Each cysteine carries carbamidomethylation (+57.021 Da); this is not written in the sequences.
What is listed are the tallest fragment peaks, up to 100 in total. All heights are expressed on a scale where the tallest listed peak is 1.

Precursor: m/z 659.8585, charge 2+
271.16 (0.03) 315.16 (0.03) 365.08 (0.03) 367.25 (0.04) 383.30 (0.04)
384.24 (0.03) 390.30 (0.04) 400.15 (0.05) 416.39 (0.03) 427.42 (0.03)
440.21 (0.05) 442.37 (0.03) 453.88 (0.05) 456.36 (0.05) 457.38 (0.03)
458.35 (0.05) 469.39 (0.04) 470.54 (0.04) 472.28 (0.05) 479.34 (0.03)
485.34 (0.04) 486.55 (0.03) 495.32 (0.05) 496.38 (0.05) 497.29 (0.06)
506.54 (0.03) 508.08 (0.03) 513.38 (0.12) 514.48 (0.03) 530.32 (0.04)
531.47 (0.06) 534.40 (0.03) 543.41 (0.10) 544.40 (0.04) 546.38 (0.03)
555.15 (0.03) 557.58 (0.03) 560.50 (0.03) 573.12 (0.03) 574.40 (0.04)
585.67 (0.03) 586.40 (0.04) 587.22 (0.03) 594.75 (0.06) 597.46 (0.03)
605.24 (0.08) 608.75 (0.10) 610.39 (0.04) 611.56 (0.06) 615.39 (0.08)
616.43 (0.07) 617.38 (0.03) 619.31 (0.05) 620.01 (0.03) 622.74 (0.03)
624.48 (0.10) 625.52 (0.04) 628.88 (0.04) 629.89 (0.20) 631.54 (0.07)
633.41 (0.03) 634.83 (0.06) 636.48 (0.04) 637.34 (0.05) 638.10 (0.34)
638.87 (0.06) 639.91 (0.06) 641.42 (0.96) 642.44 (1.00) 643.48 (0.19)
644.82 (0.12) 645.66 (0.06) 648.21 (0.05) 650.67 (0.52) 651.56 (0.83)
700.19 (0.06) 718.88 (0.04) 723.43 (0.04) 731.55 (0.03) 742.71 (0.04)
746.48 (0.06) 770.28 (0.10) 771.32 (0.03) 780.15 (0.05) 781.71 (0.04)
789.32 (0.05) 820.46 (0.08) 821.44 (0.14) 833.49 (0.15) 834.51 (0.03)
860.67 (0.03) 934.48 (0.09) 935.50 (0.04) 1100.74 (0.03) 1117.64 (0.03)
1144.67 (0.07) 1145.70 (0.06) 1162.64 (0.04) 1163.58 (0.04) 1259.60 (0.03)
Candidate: none found
Precursor neutral mass: 1317.702 Da

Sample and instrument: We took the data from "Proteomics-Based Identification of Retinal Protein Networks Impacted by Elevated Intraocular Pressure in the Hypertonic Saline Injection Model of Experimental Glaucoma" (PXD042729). Taxon: Rattus norvegicus. Experimental condition: strain: Brown Norway; material: retina. Proteolytic enzyme: trypsin. The instrument in this experiment was LTQ Orbitrap Velos. Fragment m/z values are accurate only to about 0.5.